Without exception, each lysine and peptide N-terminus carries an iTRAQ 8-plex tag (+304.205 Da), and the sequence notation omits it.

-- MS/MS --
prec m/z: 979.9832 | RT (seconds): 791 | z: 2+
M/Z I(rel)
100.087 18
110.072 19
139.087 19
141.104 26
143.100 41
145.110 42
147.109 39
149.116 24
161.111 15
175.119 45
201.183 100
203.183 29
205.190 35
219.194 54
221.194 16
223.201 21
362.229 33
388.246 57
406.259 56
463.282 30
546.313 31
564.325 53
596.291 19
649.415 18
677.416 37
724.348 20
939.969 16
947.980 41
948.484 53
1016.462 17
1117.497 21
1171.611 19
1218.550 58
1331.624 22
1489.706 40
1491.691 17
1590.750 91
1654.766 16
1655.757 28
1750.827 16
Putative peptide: TGTITTYEQSHNM[+15.9949]R, probable, 90%
Formula: C74[13C]7H131N24[15N]O29S | Calculated monoisotopic mass: 1957.9470 Da | Explained intensity: 43% | Bonds covered: 6 of 13 | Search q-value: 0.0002 | From protein: Eukaryotic translation elongation factor 2 (A0A3Q1G5K9)
Marked peaks: 1218.550 is y10-CH4SO | 406.259 is b1 | 564.325 is b3 | 948.484 is prec-CH4SO 2+ isotope | 175.119 is y1 | 947.980 is prec-CH4SO 2+ | 1489.706 is y13-CH4SO | 677.416 is b4 | 546.313 is b3-H2O | 463.282 is b2 | 1331.624 is y11-CH4SO | 1117.497 is y9-CH4SO | 724.348 is y6-CH4SO | 110.072 is immonium H | 1171.611 is b8 | 596.291 is y5-CH4SO | 649.415 is a4

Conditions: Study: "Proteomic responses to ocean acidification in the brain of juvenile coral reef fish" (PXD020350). organism=Acanthochromis polyacanthus. Sample conditions: material: whole brain; time: juvenile, 5 weeks old; extract: protein, tryptic peptides, SCX fractionated; mixed channels: control and elevated CO2 (short-term, long-term, inter-generational) for sensitive and tolerant parental phenotypes. The peptides result from digestion with trypsin. The spectra were recorded on Q Exactive HF.